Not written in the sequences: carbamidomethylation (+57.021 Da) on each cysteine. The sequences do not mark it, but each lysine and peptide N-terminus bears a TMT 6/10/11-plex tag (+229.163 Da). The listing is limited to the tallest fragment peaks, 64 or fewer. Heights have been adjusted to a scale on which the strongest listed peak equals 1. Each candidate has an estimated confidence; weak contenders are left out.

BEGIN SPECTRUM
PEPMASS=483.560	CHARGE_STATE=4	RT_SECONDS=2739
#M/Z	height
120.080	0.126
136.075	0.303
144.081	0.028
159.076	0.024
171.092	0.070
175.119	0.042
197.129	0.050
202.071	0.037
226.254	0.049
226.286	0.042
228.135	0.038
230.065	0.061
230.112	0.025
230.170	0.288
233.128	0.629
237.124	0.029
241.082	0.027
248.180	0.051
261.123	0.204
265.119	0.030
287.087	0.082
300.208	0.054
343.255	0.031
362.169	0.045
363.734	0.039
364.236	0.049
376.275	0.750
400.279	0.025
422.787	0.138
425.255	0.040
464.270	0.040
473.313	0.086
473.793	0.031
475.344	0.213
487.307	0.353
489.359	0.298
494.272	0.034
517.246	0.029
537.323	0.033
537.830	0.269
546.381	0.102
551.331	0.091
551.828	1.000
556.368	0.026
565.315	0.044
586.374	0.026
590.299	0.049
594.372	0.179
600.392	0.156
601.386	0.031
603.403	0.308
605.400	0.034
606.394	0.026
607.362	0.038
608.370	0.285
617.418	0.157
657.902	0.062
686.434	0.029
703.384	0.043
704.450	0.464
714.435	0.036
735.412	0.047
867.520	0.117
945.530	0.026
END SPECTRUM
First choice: GLSKEEIVQLK [0.99]
Mods: only the fixed ones; Elemental formula: C79[13C]12H158N17[15N]3O24; Calculated monoisotopic mass: 1930.2071 Da; Cleavages seen: 8 of 10; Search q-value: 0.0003; Protein: Transcription factor MafG (MAFG, O15525); Order not fixed by the main ion series: G1-L2
Peak annotations: b6++ = 551.828, y1+ = 376.275, b3+ = 487.307, y2+ = 489.359, cleaved tag = 230.170, b7++ = 608.370, y3+ = 617.418, y3-NH3+ = 600.392, b4++ = 422.787, b8++ = 657.902, internal-SKEE = 703.384, b2+ = 400.279

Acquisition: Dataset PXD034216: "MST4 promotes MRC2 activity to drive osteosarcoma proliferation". Source species: Homo sapiens. Recorded for this sample: strain: SaOS-2; material: osteosarcoma cells; tmt mix: MST4 overexpression and empty vector control, three replicates each. The sample was digested using trypsin. Run on Orbitrap Fusion, fragmented with HCD.